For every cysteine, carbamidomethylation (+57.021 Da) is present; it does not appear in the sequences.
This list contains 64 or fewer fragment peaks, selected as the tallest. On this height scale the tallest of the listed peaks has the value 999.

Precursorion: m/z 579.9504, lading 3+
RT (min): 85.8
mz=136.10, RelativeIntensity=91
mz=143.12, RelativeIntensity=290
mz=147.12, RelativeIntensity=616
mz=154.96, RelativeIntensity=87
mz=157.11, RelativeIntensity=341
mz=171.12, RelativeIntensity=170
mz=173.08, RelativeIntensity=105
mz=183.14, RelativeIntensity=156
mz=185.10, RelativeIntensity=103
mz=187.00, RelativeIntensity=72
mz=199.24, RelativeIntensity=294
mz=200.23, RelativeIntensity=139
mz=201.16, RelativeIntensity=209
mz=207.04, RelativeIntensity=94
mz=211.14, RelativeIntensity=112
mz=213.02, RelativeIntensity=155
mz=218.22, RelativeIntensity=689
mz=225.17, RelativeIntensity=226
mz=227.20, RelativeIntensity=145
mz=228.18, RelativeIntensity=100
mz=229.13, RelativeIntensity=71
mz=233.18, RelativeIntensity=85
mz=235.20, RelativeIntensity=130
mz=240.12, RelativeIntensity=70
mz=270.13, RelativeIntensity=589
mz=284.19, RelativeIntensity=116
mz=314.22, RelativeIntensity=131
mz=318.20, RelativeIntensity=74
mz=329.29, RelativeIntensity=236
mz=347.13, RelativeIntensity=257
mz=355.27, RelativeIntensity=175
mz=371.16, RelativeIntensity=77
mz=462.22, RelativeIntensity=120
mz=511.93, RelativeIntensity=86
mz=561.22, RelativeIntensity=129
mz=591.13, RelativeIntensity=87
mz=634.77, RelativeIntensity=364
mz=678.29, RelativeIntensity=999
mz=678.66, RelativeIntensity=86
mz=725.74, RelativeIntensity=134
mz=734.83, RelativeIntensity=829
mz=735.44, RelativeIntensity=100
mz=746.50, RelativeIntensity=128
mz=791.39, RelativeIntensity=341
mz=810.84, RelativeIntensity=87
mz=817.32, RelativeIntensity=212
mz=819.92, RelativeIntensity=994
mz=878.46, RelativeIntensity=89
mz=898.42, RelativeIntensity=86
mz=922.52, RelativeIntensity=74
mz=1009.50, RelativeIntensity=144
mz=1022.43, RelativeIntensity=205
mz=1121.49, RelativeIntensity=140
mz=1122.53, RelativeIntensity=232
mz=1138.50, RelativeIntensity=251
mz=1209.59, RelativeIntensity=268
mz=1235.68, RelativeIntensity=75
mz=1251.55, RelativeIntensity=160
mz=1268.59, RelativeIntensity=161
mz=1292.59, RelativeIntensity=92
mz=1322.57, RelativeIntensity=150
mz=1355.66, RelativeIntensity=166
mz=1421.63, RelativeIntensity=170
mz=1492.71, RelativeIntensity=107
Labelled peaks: 147.12 -> y1, 218.22 -> y2, 347.13 -> y3, 462.22 -> y4, 591.13 -> y5, 1022.43 -> y8, 511.93 -> y8++, 1121.49 -> y9, 561.22 -> y9++, 1268.59 -> y10, 634.77 -> y10++, 1355.66 -> y11, 678.29 -> y11++, 734.83 -> y12++, 791.39 -> y13++, 819.92 -> y14++, 157.11 -> b2, 270.13 -> b3, 201.16 -> y2-NH3, 329.29 -> y3-H2O, 1251.55 -> y10-NH3, 355.27 -> a4
Match: VGLLSFVCRDEDEAK
Est. probability: 99%
Could also be: none
Mass error: -6.3 ppm
Explained intensity: 59%
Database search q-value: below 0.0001
Organism: Prymnesium parvum
Neutral mass: 1736.829 Da

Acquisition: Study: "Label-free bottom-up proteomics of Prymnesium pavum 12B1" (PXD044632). Sample: Prymnesium parvum. Experimental condition: strain: 12B1; material: lyophilized cell pellet; extract: tryptic peptides (urea/SDS lysate). Peptides were produced with trypsin as the protease. Data were collected with HCD fragmentation on Orbitrap Fusion. Fragment masses are of low resolution, good to about 0.5 m/z.